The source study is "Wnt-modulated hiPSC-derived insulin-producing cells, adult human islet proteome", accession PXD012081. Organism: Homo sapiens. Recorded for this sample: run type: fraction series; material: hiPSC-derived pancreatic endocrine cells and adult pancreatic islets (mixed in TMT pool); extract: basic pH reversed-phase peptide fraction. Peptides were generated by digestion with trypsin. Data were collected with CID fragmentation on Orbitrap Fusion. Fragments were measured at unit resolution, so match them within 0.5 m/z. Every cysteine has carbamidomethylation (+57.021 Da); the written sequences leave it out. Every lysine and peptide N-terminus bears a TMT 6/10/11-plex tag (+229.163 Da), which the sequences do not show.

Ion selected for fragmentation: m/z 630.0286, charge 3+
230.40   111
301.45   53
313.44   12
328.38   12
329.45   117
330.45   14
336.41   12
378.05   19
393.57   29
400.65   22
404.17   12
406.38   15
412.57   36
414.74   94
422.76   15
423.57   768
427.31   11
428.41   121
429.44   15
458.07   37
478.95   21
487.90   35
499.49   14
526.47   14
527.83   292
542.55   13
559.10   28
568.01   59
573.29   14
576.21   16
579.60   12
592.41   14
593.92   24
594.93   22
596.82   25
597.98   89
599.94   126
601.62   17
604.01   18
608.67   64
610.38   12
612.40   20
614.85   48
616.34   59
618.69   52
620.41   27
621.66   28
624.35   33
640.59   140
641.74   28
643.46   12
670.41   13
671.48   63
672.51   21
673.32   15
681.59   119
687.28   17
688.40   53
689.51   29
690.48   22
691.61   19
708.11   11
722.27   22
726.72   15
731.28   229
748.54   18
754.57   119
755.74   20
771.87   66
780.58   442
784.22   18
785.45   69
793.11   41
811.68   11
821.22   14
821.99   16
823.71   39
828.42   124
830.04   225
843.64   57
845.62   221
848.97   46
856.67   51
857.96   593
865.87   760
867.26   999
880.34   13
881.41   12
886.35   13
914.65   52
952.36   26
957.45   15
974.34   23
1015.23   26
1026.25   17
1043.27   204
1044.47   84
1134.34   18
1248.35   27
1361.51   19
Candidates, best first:
  VVVLNCEPSKER [confident, 99%]
Modified residues: only the fixed ones; Formula: C76[13C]8H144N20[15N]2O24S; Calculated mass: 1887.0654 Da; Explained intensity: 40%; Bonds covered: 9 of 11; Protein: Protein RRP5 homolog (PDCD11, Q14690); Protein's organism: Homo sapiens; Observed mass: 1887.064 Da
Peaks accounted for: 301.45 -> a1, 329.45 -> b1, 423.57 -> y5++, 428.41 -> b2, 429.44 -> b2 M+1, 458.07 -> b6++, 478.95 -> y6-H2O++, 568.01 -> y7++, 640.59 -> b4, 641.74 -> b4 M+1, 681.59 -> y9++, 731.28 -> y10++, 754.57 -> b5, 755.74 -> b5 M+1, 780.58 -> y11++, 793.11 -> b10++, 845.62 -> y5, 857.96 -> b11++, 914.65 -> b6